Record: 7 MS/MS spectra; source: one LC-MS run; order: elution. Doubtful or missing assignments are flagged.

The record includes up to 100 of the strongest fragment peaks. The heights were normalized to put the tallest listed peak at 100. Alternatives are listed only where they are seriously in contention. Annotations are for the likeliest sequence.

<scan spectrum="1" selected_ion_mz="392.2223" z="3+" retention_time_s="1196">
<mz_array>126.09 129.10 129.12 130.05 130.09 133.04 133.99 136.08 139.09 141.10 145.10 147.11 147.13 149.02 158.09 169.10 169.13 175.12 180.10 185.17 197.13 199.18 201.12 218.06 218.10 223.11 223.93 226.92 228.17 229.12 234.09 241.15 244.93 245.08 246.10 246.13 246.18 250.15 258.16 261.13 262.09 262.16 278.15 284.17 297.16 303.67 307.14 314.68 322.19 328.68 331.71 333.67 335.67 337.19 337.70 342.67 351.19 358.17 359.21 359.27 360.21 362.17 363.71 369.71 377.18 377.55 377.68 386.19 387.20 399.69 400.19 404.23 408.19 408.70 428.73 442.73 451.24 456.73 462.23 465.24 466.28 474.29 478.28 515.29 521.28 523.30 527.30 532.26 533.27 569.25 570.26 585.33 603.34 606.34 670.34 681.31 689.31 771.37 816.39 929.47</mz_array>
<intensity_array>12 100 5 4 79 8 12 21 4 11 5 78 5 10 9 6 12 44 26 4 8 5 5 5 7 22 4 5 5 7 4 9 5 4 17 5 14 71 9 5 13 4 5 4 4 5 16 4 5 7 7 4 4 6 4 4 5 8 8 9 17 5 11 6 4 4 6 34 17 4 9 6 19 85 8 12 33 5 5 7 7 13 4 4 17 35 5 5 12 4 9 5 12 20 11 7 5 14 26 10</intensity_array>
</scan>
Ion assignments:
147.11 → y1 +K
246.18 → y2 +V
359.27 → y3 +L
474.29 → y4 +D
603.34 → y5 +E
258.16 → b2 +RT
387.20 → b3 +E
351.19 → b5 2+ +K(+57.02)E
816.39 → b6 +D
408.70 → b6 2+
929.47 → b7 +L
465.24 → b7 2+
129.10 → y1-H2O
130.09 → y1-NH3
228.17 → y2-H2O
585.33 → y5-H2O
278.15 → b4-NH3 2+
342.67 → b5-NH3 2+
399.69 → b6-H2O 2+
400.19 → b6-NH3 2+
456.73 → b7-NH3 2+
129.12 → a1
359.21 → a3
358.17 → internal EDL
Peptide: RTEK(+57.02)EDLVK (fair)

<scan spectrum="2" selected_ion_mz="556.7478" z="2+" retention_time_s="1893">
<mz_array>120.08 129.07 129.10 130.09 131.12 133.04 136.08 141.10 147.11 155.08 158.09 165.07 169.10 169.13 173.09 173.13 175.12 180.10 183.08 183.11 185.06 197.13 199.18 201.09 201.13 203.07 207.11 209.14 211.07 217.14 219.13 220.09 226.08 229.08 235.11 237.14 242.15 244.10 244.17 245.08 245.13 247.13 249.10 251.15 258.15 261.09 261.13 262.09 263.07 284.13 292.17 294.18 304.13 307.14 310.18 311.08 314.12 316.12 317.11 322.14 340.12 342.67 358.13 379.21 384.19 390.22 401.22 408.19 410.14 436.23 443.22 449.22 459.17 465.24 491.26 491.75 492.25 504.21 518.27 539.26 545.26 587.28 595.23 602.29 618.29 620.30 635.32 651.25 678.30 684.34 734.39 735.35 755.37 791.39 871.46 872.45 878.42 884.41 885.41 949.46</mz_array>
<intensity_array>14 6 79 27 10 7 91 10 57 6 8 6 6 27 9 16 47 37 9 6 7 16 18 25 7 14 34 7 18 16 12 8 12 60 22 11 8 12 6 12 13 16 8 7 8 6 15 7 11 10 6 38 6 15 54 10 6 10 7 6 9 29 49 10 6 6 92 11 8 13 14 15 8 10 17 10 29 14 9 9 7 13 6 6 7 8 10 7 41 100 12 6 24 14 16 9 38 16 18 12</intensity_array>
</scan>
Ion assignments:
175.12 → y1 +R
401.22 → y3 +PE
587.28 → y5 +AD
684.34 → y6 +P
342.67 → y6 2+
755.37 → y7 +A
884.41 → y8 +E
229.08 → b2 +(+42.01)-AD
358.13 → b3 +E
158.09 → y1-NH3
384.19 → y3-NH3
211.07 → b2-H2O
340.12 → b3-H2O
201.09 → a2
284.13 → internal PAD
316.12 → internal DEA
Peptide: (+42.01)-ADEAPADPER (fair)

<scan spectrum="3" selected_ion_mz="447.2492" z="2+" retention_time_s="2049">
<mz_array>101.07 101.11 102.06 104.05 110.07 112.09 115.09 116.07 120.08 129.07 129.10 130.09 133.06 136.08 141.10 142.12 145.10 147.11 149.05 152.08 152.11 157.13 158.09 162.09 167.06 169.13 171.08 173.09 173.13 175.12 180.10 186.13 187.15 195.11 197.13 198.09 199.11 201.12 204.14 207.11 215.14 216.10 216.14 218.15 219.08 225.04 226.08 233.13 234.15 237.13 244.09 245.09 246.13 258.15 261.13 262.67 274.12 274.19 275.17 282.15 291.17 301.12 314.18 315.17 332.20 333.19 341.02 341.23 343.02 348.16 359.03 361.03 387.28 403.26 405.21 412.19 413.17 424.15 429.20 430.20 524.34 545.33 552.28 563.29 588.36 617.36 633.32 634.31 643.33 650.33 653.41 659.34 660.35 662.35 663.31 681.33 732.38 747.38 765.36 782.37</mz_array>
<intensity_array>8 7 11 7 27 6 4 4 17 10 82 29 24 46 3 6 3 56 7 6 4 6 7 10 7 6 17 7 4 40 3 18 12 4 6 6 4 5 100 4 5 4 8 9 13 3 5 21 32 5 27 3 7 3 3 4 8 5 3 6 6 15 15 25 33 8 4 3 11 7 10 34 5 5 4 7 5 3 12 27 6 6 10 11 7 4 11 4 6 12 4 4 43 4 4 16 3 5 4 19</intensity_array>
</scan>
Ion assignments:
147.11 → y1 +K
234.15 → y2 +S
341.23 → b3 +RIA
545.33 → b5 +FG
660.35 → b6 +D
747.38 → b7 +S
129.10 → y1-H2O
130.09 → y1-NH3
216.14 → y2-H2O
643.33 → b6-NH3
101.11 → immonium K
112.09 → immonium R-NH3
120.08 → immonium F
Peptide: RIAFGDSK (good)
Modified residues: none
Precursor mass error: +8.0 ppm
Bonds covered: 4 of 7

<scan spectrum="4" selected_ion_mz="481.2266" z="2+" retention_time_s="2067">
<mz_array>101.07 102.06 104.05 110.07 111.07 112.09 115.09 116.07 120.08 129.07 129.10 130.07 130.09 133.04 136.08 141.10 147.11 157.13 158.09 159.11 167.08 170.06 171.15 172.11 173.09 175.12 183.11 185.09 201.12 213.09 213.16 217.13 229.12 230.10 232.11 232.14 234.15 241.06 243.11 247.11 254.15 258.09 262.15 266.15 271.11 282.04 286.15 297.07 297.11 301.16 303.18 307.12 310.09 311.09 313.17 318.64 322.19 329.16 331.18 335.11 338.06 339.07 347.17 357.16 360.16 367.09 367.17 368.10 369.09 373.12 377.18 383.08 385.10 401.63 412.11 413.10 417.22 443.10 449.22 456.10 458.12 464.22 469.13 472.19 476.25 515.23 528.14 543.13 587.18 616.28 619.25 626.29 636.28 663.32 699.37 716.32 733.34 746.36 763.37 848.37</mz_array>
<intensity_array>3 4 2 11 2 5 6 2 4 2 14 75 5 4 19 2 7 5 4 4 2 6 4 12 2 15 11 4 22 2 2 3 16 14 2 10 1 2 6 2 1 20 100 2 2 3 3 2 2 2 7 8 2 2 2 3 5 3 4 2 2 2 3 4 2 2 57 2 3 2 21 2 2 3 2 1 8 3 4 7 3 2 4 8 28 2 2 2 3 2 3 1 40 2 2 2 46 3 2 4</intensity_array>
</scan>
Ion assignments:
175.12 → y1 +R
262.15 → y2 +S
377.18 → y3 +N(+0.98)
476.25 → y4 +V
636.28 → y5 +C(+57.02)
318.64 → y5 2+
733.34 → y6 +P
367.17 → y6 2+
848.37 → y7 +D
229.12 → b2 +ID
158.09 → y1-NH3
360.16 → y3-NH3
619.25 → y5-NH3
201.12 → a2
185.09 → internal DP-CO
213.09 → internal DP
230.10 → internal PC(+57.02)-CO
258.09 → internal PC(+57.02)
357.16 → internal PC(+57.02)V
373.12 → internal DPC(+57.02)
472.19 → internal DPC(+57.02)V
112.09 → immonium R-NH3
133.04 → immonium C(cam)
Peptide: IDPC(+57.02)VN(+0.98)SR (firm)
Modified residues: carbamidomethylation on C4 and deamidation on N6
Precursor mass error: +5.4 ppm
Bonds covered: 7 of 7

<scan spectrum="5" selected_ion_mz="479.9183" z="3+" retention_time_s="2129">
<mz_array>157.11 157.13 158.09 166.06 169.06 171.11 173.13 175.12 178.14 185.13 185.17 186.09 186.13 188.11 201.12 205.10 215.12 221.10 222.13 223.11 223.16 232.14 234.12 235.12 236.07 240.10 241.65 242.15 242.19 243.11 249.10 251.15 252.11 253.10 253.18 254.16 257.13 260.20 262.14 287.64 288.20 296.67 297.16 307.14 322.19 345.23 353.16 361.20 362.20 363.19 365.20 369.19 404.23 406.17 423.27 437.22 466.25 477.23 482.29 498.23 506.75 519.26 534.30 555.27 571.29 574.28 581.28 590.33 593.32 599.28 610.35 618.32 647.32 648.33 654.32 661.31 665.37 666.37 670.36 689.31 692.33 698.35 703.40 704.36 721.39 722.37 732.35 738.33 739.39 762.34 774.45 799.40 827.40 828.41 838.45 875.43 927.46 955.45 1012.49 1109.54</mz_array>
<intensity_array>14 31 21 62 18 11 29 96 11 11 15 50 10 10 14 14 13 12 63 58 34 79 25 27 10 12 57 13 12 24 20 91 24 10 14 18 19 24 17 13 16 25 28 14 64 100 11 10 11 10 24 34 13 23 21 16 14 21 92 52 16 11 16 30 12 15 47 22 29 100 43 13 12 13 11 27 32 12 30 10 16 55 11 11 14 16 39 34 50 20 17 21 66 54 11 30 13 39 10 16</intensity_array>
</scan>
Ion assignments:
175.12 → y1 +R
232.14 → y2 +G
345.23 → y3 +I
482.29 → y4 +H
241.65 → y4 2+
610.35 → y5 +Q
739.39 → y6 +E
838.45 → y7 +V
254.16 → b2 +RP
369.19 → b3 +D
498.23 → b4 +E
599.28 → b5 +T
698.35 → b6 +V
827.40 → b7 +E
955.45 → b8 +Q
157.11 → y1-H2O
158.09 → y1-NH3
215.12 → y2-NH3
593.32 → y5-NH3
297.16 → y5-NH3 2+
721.39 → y6-H2O
722.37 → y6-NH3
581.28 → b5-H2O
571.29 → a5
670.36 → a6
799.40 → a7
927.46 → a8
Peptide: RPDETVEQHIGR selected as M+1 (firm)
Modified residues: none
Bonds covered: 10 of 11

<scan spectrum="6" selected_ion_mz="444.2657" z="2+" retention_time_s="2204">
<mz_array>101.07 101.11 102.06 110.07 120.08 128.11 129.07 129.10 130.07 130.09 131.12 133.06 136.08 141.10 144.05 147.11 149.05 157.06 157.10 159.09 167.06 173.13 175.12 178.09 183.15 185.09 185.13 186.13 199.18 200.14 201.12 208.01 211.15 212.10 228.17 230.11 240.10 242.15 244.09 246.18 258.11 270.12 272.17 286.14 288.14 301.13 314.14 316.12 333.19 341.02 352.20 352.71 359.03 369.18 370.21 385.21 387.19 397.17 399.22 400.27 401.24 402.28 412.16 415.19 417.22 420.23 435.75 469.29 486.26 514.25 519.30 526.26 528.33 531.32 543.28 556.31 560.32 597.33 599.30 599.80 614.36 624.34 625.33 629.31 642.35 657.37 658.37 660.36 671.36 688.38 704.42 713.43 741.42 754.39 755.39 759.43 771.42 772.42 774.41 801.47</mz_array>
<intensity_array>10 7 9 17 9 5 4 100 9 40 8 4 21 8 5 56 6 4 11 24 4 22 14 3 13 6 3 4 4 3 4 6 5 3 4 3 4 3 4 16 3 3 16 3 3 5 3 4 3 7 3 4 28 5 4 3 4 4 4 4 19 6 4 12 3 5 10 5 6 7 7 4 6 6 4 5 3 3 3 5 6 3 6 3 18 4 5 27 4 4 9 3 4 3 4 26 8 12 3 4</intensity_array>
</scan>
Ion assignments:
147.11 → y1 +K
246.18 → y2 +V
402.28 → y4 +GV
531.32 → y5 +E
660.36 → y6 +E
759.43 → y7 +V
228.17 → b2 +KV
486.26 → b4 +EE
543.28 → b5 +G
642.35 → b6 +V
741.42 → b7 +V
129.10 → y1-H2O
130.09 → y1-NH3
211.15 → b2-NH3
526.26 → b5-NH3
624.34 → b6-H2O
625.33 → b6-NH3
101.11 → a1
614.36 → a6
713.43 → a7
435.75 → precursor-NH3 2+
286.14 → internal EGV
316.12 → internal EEG
385.21 → internal EGVV
415.19 → internal VEEG
102.06 → immonium E
Peptide: KVEEGVVK (firm)
Modified residues: none
Precursor mass error: +5.0 ppm
Bonds covered: 7 of 7

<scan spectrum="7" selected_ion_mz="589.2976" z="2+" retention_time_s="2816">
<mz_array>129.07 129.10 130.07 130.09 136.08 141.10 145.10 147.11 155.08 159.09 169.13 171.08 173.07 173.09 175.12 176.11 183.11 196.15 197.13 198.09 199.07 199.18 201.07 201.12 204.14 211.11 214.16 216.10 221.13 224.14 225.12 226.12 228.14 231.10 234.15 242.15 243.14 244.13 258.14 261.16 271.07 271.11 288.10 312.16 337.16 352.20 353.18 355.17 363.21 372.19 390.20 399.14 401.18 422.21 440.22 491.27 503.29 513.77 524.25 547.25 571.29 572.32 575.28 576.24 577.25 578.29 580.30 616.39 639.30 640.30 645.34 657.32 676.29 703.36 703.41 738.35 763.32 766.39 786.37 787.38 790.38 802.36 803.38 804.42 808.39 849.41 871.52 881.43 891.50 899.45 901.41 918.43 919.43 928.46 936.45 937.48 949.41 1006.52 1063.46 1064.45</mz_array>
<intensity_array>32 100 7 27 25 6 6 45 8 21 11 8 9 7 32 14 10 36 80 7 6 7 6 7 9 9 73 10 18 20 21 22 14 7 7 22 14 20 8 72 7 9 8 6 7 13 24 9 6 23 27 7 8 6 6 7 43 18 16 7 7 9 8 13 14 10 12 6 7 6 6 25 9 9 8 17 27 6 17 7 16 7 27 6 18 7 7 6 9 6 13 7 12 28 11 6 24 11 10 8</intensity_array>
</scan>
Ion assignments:
147.11 → y1 +K
261.16 → y2 +N
390.20 → y3 +E
503.29 → y4 +I
808.39 → y6 +SW(+31.99)
936.45 → y7 +Q
242.15 → b2 +QI
129.10 → y1-H2O
130.09 → y1-NH3
244.13 → y2-NH3
372.19 → y3-H2O
790.38 → y6-H2O
918.43 → y7-H2O
919.43 → y7-NH3
224.14 → b2-H2O
225.12 → b2-NH3
352.20 → b3-H2O
353.18 → b3-NH3
214.16 → a2
580.30 → precursor-H2O 2+
547.25 → internal IQSW(+31.99)
159.09 → immonium W
Peptide: QIQSW(+31.99)IENK (good)
Modified residues: dioxidation on W5
Precursor mass error: +2.7 ppm
Bonds covered: 6 of 8

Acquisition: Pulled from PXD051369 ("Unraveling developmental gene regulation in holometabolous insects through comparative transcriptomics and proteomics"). The sample was obtained from Bombyx mori. Experimental condition: material: whole animal; time: egg, freshly laid (white); stage: egg. Cleaved with trypsin. Instrument = Orbitrap Exploris 480; fragmentation = HCD.